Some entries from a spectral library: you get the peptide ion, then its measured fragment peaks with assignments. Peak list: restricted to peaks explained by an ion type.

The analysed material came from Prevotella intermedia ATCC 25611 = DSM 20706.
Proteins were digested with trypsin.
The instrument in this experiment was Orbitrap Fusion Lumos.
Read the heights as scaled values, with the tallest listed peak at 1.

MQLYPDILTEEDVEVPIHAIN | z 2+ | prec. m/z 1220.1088
picco 110.071 int. 0.04 = H immonium
picco 136.076 int. 0.04 = Y immonium
picco 209.104 int. 0.06 = int. HA
picco 213.087 int. 0.10 = int. PD
picco 242.150 int. 0.05 = int. QL
picco 243.080 int. 0.07 = b2-NH3
picco 260.107 int. 1.00 = b2
picco 326.172 int. 0.17 = int. PDI
picco 348.204 int. 0.08 = int. PIH
picco 373.191 int. 0.70 = b3
picco 419.241 int. 0.14 = int. PIHA
picco 439.256 int. 0.07 = int. PDIL
picco 454.241 int. 0.17 = y4
picco 508.260 int. 0.06 = a4
picco 532.325 int. 0.14 = int. PIHAI
picco 536.255 int. 0.05 = b4
picco 647.352 int. 0.06 = y6-NH3
picco 664.378 int. 0.42 = y6
picco 763.445 int. 0.08 = y7
picco 892.488 int. 0.04 = y8
picco 991.557 int. 0.04 = y9
picco 1235.625 int. 0.05 = y11
picco 1364.666 int. 0.04 = y12
picco 1465.716 int. 0.09 = y13
picco 1578.797 int. 0.10 = y14
picco 1886.933 int. 0.07 = y17-NH3
picco 1903.956 int. 0.17 = y17
Confidence in the match: firm

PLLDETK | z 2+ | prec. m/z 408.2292
picco 84.081 int. 0.14 = K-NH3 immonium
picco 86.096 int. 0.14 = L/I immonium
picco 102.055 int. 0.03 = E immonium
picco 129.102 int. 0.30 = y1-H2O
picco 130.086 int. 0.18 = y1-NH3
picco 147.113 int. 0.34 = y1
picco 183.149 int. 1.00 = a2
picco 199.181 int. 0.07 = int. LL-CO
picco 201.124 int. 0.03 = int. LD-CO
picco 211.144 int. 0.35 = b2
picco 213.087 int. 0.03 = int. ET-H2O
picco 227.176 int. 0.06 = int. LL
picco 229.118 int. 0.14 = int. LD
picco 230.150 int. 0.10 = y2-H2O
picco 231.098 int. 0.03 = int. ET
picco 245.077 int. 0.11 = int. DE
picco 248.161 int. 0.54 = y2
picco 324.228 int. 0.03 = b3
picco 328.114 int. 0.04 = int. DET-H2O
picco 342.203 int. 0.09 = int. LLD
picco 346.125 int. 0.09 = int. DET
picco 358.161 int. 0.10 = int. LDE
picco 359.193 int. 0.22 = y3-H2O
picco 377.203 int. 0.15 = y3
picco 439.255 int. 0.10 = b4
picco 459.209 int. 0.06 = int. LDET
picco 471.245 int. 0.04 = int. LLDE
picco 474.220 int. 0.03 = y4-H2O
picco 492.230 int. 0.28 = y4
picco 587.304 int. 0.04 = y5-H2O
picco 605.314 int. 0.58 = y5
picco 700.388 int. 0.04 = y6-H2O
picco 718.398 int. 0.40 = y6
Confidence in the match: firm

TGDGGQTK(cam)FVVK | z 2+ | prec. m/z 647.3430
picco 129.102 int. 0.40 = y1-H2O
picco 130.086 int. 0.31 = y1-NH3
picco 131.081 int. 0.17 = a2
picco 147.113 int. 1.00 = y1
picco 159.076 int. 0.42 = b2
picco 228.171 int. 0.10 = y2-H2O
picco 246.181 int. 0.66 = y2
picco 274.103 int. 0.32 = b3
picco 331.125 int. 0.11 = b4
picco 345.250 int. 0.18 = y3
picco 370.136 int. 0.15 = b5-H2O
picco 482.285 int. 0.13 = y8^2
picco 492.318 int. 0.32 = y4
picco 498.195 int. 0.10 = b6-H2O
picco 510.796 int. 0.38 = y9^2
picco 516.205 int. 0.09 = b6
picco 559.801 int. 0.09 = y10-NH3^2
picco 568.309 int. 0.24 = y10^2
picco 568.811 int. 0.32 = y10^2 iso1
picco 596.820 int. 0.22 = y11^2
picco 597.321 int. 0.24 = y11^2 iso1
picco 638.338 int. 0.11 = p-H2O^2
picco 677.435 int. 0.24 = y5
picco 778.482 int. 0.45 = y6
picco 802.368 int. 0.10 = b8
picco 906.542 int. 0.12 = y7
picco 949.436 int. 0.27 = b9
picco 963.562 int. 0.22 = y8
picco 1020.584 int. 0.28 = y9
picco 1048.506 int. 0.35 = b10
picco 1135.609 int. 0.16 = y10
picco 1147.577 int. 0.13 = b11
picco 1148.575 int. 0.17 = b11 iso1
Confidence in the match: good